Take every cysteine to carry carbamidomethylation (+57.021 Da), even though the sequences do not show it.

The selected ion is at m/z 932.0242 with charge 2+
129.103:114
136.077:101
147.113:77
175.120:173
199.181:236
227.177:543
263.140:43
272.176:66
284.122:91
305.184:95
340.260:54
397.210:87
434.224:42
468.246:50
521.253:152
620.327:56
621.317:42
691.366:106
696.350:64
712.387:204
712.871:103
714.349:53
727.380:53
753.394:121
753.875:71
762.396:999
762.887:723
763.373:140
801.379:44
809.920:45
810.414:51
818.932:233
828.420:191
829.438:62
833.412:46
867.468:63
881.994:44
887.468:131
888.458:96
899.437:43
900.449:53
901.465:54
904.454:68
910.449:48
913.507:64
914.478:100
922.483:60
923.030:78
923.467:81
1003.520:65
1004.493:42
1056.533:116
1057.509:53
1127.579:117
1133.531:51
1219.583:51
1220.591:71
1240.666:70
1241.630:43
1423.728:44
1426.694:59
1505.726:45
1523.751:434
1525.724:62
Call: LLLPGELAK[Succinyl]HAVSEGTK (0.90)
Elemental formula: C83H139N21O27
Calculated mass: 1862.0149 Da
Precursor error: +10.1 ppm
Backbone bonds with an ion: 13 of 16
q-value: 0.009
Neutral mass: 1862.034 Da
Stretches of unproven order: G5-E6, G15-T16
Peak assignments:
  147.113 y1
  305.184 y3
  434.224 y4
  521.253 y5
  620.327 y6
  691.366 y7
  828.420 y8
  1056.533 y9
  1127.579 y10
  1240.666 y11
  1426.694 y13
  1523.751 y14
  762.396 y14²⁺
  818.932 y15²⁺
  227.177 b2
  340.260 b3
  129.103 y1-H2O
  810.414 y8-H2O
  753.394 y14-H2O²⁺
  753.875 y14-NH3²⁺
  809.920 y15-H2O²⁺
  199.181 a2
  284.122 PGE internal
  397.210 LPGE internal
  468.246 PGELA internal

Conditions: The sample is from Homo sapiens. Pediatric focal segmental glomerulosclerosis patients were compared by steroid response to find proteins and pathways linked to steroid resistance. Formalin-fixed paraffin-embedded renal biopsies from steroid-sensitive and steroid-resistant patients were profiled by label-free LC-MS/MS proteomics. The sample: material: kidney biopsy, formalin-fixed paraffin-embedded; clinical group: focal segmental glomerulosclerosis (children). The protease here was trypsin. Peptides were fragmented with HCD and the spectra were recorded on Q Exactive HF.